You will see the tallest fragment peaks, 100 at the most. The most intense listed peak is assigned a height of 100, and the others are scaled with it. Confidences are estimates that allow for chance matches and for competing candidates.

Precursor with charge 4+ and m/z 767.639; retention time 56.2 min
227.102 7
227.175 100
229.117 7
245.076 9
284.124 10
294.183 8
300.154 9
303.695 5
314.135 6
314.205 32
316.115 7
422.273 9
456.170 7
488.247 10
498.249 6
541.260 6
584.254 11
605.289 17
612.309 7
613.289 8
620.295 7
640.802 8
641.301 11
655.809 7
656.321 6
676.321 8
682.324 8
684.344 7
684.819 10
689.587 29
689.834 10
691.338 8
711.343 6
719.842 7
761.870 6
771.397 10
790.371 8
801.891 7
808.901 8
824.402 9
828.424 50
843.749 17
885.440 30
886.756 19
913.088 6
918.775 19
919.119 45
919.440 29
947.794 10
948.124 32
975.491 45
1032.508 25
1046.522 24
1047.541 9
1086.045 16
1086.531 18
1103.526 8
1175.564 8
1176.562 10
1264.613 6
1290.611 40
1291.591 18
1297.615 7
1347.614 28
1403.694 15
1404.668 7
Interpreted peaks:
y2: 294.183
y3: 422.273
y6: 771.397
y7: 828.424
y8: 975.491
y8++: 488.247
y9: 1046.522
y10: 1175.564
y11: 1290.611
y12: 1403.694
y15++: 808.901
y20++: 1086.045
y23+++: 824.402
y24++: 1264.613
y26+++: 918.775
y27+++: 947.794
b2: 227.175
b3: 314.205
int PE: 227.102
int ID: 229.117
int DE: 245.076
int PEG: 284.124
int E(+57.02)L: 300.154
int SPE: 314.135
int DEA: 316.115
int PEGGD: 456.170
y10 M+1: 1176.562
Candidates, best first:
* ILSPEGGDKPTGE(+57.02)LAAAIDEAFGSFDKFK (prob. 0.30)
* ILSPEGGDKPTGELAAAID(+57.02)EAFGSFDKFK (prob. 0.25)
* ILSPEGGD(+57.02)KPTGELAAAIDEAFGSFDKFK (prob. 0.05)
Measured neutral mass: 3066.527 Da

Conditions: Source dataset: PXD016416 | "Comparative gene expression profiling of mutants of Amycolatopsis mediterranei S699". Material from Amycolatopsis mediterranei S699 was analysed. Experimental condition: material: cells. The digesting enzyme was trypsin. MS used: Q Exactive.